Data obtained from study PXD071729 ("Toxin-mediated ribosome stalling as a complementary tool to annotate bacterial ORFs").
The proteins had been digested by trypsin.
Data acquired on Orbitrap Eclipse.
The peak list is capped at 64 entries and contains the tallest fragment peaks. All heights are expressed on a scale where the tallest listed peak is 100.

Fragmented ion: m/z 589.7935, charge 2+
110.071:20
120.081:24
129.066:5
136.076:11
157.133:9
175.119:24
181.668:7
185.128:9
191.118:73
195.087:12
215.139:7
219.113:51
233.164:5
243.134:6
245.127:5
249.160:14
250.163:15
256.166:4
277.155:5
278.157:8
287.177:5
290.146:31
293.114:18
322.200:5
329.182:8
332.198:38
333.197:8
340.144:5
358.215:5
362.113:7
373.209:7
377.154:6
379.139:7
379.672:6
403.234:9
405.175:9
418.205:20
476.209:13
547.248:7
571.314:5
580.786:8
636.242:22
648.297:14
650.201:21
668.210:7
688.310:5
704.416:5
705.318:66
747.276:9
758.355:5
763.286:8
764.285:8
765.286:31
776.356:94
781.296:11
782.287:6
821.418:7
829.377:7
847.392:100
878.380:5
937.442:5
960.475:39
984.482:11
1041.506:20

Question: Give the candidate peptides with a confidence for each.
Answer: AFLAAGTEQRD
Reliability: 0.99
Alternative assignments: n/a

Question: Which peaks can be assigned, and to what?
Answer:
120.08,F immonium
129.07,internal AG
157.13,internal LA-CO
185.13,internal LA
191.12,a2
219.11,b2
256.17,internal LAA
290.15,y2
332.20,b3
379.67,y7-H2O++
403.23,b4
418.21,y3
547.25,y4
580.79,p-H2O++
648.30,y5
705.32,y6
776.36,y7
829.38,y8-H2O
847.39,y8
960.48,y9

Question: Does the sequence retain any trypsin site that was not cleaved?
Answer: The enzyme failed to cut after R10, giving a count of 1.

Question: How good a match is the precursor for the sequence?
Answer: m/z (calc) = 589.7937; error = -0.3 ppm.